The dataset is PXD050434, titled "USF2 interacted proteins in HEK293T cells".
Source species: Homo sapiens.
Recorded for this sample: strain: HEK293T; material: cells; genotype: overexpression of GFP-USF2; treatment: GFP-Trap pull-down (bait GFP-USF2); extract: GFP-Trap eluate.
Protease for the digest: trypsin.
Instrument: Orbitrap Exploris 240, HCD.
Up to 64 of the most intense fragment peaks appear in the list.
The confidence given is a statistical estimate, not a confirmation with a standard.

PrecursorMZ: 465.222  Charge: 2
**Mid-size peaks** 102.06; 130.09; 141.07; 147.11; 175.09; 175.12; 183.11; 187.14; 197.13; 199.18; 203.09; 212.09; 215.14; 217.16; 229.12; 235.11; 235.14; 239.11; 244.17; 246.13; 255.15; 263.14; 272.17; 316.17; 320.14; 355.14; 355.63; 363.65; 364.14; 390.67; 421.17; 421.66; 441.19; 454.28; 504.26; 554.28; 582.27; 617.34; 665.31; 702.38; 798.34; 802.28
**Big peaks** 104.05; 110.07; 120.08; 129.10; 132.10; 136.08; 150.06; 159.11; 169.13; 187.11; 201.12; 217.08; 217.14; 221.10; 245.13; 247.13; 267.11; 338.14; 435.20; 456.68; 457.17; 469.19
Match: HEAMITDL [almost certain]
Elemental formula: C39H64N10O14S; Theoretical neutral mass: 928.4324 Da; Cleavages seen: 6 of 7; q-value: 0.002; Species: Homo sapiens; Measured neutral mass: 928.429 Da
Fragment annotation:
102.06	Imm-E
104.05	Imm-M
110.07	Imm-H
132.10	y1
229.12	y2-H2O
239.11	a2
247.13	y2
267.11	b2
316.17	internal AMI
320.14	b3-H2O
338.14	b3
390.67	b7-H2O²⁺
441.19	a4
469.19	b4
554.28	a5
582.27	b5
665.31	b6-H2O
798.34	b7